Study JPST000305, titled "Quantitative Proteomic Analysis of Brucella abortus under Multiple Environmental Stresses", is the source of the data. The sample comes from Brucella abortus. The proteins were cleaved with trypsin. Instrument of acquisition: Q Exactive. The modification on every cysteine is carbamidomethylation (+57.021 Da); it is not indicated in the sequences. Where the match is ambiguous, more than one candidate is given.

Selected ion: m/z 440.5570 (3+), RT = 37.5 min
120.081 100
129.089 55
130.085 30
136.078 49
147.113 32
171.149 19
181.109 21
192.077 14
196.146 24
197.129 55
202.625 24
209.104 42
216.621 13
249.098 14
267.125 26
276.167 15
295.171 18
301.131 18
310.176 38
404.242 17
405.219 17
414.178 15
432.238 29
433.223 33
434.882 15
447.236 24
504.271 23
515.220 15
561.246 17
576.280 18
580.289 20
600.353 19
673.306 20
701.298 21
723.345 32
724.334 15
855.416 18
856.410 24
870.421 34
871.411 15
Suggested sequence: QIAHFFEHYK
Conf.: 99%
PTMs: none
Formula: C64H86N16O15
Calculated mass: 1318.6459 Da
Precursor mass error: +2.5 ppm
Share of listed intensity explained: 59%
Bonds covered: 6 of 9
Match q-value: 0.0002
Measured neutral mass: 1318.649 Da
Stretches of unproven order: Q1-H4
Marked peaks:
120.081	Imm-F
130.085	y1-NH3
136.078	Imm-Y
147.113	y1
181.109	int. AH-CO
209.104	int. AH
216.621	b4-H2O++
301.131	int. HY
310.176	y2
414.178	int. FEH
432.238	b4-H2O
433.223	b4-NH3
434.882	parent-NH3+++
447.236	y3
561.246	int. HFFE
576.280	y4
580.289	b5-NH3
723.345	y5
855.416	b7-H2O
856.410	b7-NH3
870.421	y6